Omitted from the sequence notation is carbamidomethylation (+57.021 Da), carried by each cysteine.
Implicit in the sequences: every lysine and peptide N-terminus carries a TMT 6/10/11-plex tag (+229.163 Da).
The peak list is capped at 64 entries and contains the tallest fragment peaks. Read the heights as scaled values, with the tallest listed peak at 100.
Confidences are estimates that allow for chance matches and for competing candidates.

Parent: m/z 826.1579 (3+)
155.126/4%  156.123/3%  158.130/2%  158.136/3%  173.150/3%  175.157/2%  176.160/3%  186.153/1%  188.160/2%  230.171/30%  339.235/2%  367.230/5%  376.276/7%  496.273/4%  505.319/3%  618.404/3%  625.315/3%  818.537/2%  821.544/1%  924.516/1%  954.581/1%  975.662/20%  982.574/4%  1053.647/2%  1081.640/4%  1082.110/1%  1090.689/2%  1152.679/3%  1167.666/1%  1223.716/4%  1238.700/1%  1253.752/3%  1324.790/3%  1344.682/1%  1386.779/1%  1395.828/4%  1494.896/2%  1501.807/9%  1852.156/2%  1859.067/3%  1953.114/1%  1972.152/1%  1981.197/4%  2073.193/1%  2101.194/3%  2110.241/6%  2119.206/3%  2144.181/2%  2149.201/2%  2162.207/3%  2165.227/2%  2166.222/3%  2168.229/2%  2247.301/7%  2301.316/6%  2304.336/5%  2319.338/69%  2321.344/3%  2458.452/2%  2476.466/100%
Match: HEEKVAAYDKLEK
Conf.: 99%
Molecular formula: C101[13C]16H190N22[15N]4O31 | Error: +0.4 ppm | Bond coverage: 12 of 12 | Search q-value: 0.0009 | Observed mass: 2475.452 Da | Stretches of unproven order: none
Matched peaks: 2476.466 prec, 230.171 cleaved tag, 975.662 y4, 1501.807 b9, 376.276 y1, 2110.241 y12, 367.230 b1, 1395.828 y8, 1981.197 y11, 1081.640 b5, 982.574 b4, 496.273 b2, 1223.716 b7, 1324.790 y7, 2101.194 b12, 505.319 y2, 1152.679 b6, 618.404 y3, 1253.752 y6, 625.315 b3, 1859.067 b10, 1090.689 y5, 339.235 a1, 1852.156 y10, 1053.647 a5, 1494.896 y9, 1972.152 b11, 1386.779 b8, 954.581 a4, 2073.193 a12

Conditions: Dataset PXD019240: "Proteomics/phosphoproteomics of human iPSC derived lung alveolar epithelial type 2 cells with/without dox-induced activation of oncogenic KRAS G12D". Taxon: Homo sapiens. The sample: strain: iPSC line with NKX2-1 GFP and SFTPC tdTomato reporters; material: iPSC-derived alveolar epithelial type 2 cells; genotype: doxycycline-inducible KRAS G12D in AAVS1; extract: whole proteome; tmt mix: doxycycline vs vehicle. The protein sample was treated with trypsin for digestion. The instrument in this experiment was Q Exactive HF-X. These are deconvoluted peaks, so an ion of higher charge, the precursor included, can appear at its 1+ m/z.